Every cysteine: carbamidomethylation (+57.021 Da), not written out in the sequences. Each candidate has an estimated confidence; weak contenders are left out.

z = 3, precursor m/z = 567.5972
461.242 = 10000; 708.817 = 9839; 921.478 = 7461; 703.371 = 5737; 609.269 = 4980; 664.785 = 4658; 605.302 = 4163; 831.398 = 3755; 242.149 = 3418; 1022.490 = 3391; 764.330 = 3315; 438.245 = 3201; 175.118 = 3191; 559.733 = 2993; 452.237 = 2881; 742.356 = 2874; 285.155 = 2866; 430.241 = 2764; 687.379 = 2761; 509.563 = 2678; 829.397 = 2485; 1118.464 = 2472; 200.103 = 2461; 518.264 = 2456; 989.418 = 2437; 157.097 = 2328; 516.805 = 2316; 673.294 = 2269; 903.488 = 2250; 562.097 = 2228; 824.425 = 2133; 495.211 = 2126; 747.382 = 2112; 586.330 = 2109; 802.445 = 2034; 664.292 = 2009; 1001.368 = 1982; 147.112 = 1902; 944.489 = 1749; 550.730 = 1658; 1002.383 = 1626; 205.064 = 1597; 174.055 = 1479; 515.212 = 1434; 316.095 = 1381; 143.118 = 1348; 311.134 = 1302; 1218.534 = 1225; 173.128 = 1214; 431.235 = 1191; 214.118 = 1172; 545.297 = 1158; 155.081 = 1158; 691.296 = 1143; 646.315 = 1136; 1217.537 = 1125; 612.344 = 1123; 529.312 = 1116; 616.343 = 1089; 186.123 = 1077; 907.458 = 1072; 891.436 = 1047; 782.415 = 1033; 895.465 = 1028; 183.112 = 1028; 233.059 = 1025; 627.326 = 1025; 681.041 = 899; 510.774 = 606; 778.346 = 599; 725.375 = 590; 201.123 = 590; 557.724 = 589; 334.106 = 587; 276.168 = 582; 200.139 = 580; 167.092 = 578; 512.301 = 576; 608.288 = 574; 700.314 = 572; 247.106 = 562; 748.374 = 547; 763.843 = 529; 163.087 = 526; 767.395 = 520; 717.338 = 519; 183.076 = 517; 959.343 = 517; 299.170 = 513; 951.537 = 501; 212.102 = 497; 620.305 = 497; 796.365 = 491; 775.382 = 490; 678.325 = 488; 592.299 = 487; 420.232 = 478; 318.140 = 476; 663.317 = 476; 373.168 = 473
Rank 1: (carb)-LQAQVECSHSSQQR
Confidence in the match: 0.99
Modified residues: carbamylation on the N-terminus
Monoisotopic mass: 1699.7696 Da
Backbone bonds with an ion: 12 of 13
Source protein: Golgin subfamily A member 3 (GOLGA3, Q08378)
Protein positions: 449-462
Observed mass: 1699.770 Da
What each peak is:
157.097	b1
175.118	y1
285.155	b2
299.170	internal AQV
431.235	y3
495.211	y8 2+
518.264	y4
550.730	y9-H2O 2+
559.733	y9 2+
605.302	y5
609.269	y10 2+
664.292	y11-H2O 2+
664.785	y11-NH3 2+
673.294	y11 2+
691.296	b12-NH3 2+
700.314	y12-NH3 2+
708.817	y12 2+
742.356	y6
763.843	b13 2+
764.330	y13-NH3 2+
829.397	y7
989.418	y8
1118.464	y9
1217.537	y10
1218.534	y10 iso1

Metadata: In terms of species, the sample is from Homo sapiens. Conditions of this sample: strain: NB4; material: cells; medium: RPMI-1640; method: label-free nanoLC-MS/MS, Q Exactive, Top10 HCD. enzyme=trypsin. Fragmentation | HCD.